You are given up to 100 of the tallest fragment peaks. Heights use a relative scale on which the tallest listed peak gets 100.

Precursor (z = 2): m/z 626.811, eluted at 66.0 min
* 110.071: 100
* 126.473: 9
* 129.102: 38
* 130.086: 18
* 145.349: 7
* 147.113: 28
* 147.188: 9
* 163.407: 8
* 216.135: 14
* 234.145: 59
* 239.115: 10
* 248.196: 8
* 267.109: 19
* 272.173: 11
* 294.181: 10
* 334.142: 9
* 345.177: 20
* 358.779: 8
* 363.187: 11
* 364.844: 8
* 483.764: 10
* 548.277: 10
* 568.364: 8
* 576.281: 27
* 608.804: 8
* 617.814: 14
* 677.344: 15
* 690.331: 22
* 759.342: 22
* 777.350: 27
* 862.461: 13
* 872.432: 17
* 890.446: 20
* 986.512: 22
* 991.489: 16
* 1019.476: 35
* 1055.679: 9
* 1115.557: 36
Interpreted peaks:
ion	m/z
y1	147.113
y2	234.145
y3	363.187
y6	677.344
y9	986.512
y10	1115.557
b2	267.109
b5	576.281
b6	690.331
b7	777.350
b8	890.446
b9	1019.476
y1-H2O	129.102
y1-NH3	130.086
y2-H2O	216.135
y3-H2O	345.177
b7-H2O	759.342
b8-H2O	872.432
a2	239.115
a9	991.489
precursor-H2O++	617.814
immonium H	110.071
ID: HED[Dehydrated]LVNSIESK, good
Formula: C53H85N15O20 | Monoisotopic mass: 1251.6095 Da | Share of listed intensity explained: 80% | Taxon: Saccharomyces cerevisiae

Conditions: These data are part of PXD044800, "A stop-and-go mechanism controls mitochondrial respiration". The sample was taken from Saccharomyces cerevisiae. Recorded for this sample: material: mitochondria. For digestion, trypsin was used. The experiment used Orbitrap Exploris 480 as its mass spectrometer.